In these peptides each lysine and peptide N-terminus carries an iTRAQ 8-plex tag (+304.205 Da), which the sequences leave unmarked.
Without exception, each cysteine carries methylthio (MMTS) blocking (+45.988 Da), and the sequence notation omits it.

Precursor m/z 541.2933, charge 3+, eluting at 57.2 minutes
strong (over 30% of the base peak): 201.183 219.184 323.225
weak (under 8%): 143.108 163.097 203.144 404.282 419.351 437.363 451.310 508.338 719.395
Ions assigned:
451.31: y1+ +K
508.34: y2+ +G
404.28: b1+ +V
719.40: b3+ +WE
First choice: VWEVCFGK
Estimated confidence: 90%
Not ruled out: none close
PTMs: only the fixed ones
Elemental formula: C61[13C]14H116N16[15N]2O17S2
Calculated mass: 1620.8618 Da
Share of listed intensity explained: 2%
Cleavages seen: 4 of 7
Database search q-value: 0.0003
Protein match: Transducin beta-like protein 2 (TBL2, Q9Y4P3)
Location: 255-262
Organism: Homo sapiens
Order not fixed by the main ion series: W2-E3, V4-F6

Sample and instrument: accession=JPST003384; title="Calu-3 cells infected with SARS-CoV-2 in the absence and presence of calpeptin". The biological material was derived from Homo sapiens. Protein cleavage by trypsin. Mass spectrometer: TripleTOF 5600.